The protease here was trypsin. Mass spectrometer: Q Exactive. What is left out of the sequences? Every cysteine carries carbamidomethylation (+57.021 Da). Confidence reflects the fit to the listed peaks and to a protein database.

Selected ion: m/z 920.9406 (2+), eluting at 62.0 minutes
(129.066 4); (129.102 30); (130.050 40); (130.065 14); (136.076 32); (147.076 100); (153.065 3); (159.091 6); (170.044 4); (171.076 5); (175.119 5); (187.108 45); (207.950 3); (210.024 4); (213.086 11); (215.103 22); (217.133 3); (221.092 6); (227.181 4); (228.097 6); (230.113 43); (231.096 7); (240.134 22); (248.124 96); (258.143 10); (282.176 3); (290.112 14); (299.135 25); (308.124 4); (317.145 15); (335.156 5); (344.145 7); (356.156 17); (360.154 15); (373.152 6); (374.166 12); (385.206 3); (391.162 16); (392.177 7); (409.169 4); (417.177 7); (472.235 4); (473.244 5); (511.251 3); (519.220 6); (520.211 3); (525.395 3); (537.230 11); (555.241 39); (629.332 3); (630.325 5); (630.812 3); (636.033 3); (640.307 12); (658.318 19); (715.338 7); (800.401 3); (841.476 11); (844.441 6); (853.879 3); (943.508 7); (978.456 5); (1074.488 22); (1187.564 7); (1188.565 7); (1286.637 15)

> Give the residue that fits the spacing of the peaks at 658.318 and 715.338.
The gap equals 57.020 and corresponds to glycine (G), which has a residue mass of 57.021.

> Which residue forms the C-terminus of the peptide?
Glutamine (Q).

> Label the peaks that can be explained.
y1	147.076
y2	248.124
a2	187.108
y2-H2O	230.113
y1-NH3	130.050
y5	555.241
Y immonium	136.076
b2	215.103
internal-EK-H2O	240.134
b9	1074.488
b5	658.318
b11	1286.637
internal-PFD	360.154
y3-H2O	317.145
internal-YGS-H2O	290.112
y4-H2O	374.166
b5-H2O	640.307
y5-H2O	537.230
internal-EK	258.143
b6	715.338
internal-GPFD	417.177
y2-NH3	231.096
y4	392.177
b10 M+1	1188.565
b3	344.145
b10	1187.564
internal-YG	221.092
W immonium	159.091
y3	335.156
a5	630.325
b4	472.235
internal-YGS	308.124
y1-H2O	129.066
internal-YGST	409.169

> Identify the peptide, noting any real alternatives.
- DVEKWGPFDLVYGSTQ	secure, 99%

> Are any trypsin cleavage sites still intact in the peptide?
The chain stayed uncut after K4, which makes 1.